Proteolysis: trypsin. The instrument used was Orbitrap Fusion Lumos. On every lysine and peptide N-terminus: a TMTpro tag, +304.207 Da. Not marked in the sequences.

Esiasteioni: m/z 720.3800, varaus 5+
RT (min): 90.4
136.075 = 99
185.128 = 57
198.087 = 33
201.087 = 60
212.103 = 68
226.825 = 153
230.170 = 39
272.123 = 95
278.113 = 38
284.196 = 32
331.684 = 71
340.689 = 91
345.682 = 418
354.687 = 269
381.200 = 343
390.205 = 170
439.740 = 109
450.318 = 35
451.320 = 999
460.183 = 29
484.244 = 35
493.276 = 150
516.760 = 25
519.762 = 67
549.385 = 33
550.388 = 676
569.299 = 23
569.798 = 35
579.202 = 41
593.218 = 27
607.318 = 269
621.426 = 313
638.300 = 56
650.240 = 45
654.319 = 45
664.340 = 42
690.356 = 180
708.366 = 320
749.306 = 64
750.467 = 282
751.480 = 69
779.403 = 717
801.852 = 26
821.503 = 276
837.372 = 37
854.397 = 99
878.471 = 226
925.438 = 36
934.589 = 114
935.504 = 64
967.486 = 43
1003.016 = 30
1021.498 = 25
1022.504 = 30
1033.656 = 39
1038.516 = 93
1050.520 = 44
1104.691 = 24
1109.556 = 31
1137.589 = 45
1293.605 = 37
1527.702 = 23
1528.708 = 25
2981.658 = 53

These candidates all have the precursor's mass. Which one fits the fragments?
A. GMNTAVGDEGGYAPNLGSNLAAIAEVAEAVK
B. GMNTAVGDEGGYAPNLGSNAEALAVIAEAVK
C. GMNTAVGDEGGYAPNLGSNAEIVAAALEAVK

Candidate B.

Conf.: firm
Peak assignments: 451.320 [y1], 779.403 [b5], 550.388 [y2], 708.366 [b4], 621.426 [y3], 750.467 [y4], 821.503 [y5], 607.318 [b3], 878.471 [b6], 690.356 [b4-H2O], 493.276 [b2], 934.589 [y6], 136.075 [imm. Y], 272.123 [VGD internal], 212.103 [PN internal], 201.087 [AE internal], 185.128 [AL internal], 1050.520 [b8], 1033.656 [y7], 278.113 [GGY internal], 1293.605 [b11], 284.196 [LAV internal], 1528.708 [b13 isotope], 1104.691 [y8], 1527.702 [b13]